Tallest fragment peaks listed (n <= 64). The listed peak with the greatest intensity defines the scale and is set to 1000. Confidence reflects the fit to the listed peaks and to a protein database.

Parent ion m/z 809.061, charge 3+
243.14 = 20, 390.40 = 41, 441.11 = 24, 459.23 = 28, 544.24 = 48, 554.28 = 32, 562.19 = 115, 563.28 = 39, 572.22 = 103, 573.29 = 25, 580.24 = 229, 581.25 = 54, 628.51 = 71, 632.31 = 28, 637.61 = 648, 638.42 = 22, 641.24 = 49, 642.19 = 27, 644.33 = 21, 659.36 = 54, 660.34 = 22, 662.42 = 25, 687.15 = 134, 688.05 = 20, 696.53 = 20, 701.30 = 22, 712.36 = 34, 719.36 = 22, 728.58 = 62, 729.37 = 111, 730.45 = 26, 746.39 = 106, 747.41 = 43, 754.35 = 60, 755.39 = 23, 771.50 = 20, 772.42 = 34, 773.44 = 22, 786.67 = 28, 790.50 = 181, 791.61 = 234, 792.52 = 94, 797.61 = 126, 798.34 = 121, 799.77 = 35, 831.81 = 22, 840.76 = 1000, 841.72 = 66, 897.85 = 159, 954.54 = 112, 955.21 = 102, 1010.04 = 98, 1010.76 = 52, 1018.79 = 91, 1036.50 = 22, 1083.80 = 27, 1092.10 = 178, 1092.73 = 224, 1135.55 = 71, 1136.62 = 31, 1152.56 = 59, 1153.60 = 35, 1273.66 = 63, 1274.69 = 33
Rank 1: NQFQNNPPLVPTENNHVGSYR [probable]
Modifications: none; Elemental formula: C105H157N33O34; Calculated monoisotopic mass: 2424.1571 Da; Bond coverage: 8 of 20; Precursor neutral mass: 2424.161 Da
Assignments: y11 (1273.66); y11²⁺ (637.61); y12²⁺ (687.15); y15²⁺ (840.76); y16²⁺ (897.85); y17²⁺ (954.54); y18²⁺ (1018.79); y19²⁺ (1092.10); b2 (243.14); b5 (632.31); b6 (746.39); b10 (1152.56); b14²⁺ (797.61); y6-NH3 (701.30); b6-NH3 (729.37); b9-NH3 (1036.50); y10-NH3²⁺ or y10-H2O²⁺ (580.24); b6-NH3 13C (730.45); b6 13C (747.41); b10 13C (1153.60); y11 13C (1274.69)

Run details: The sample material stems from Bacteroides thetaiotaomicron. Sample details: strain: 3731. For digestion, trypsin was used. MS instrument: LTQ Orbitrap Classic. Fragment m/z values are accurate only to about 0.5.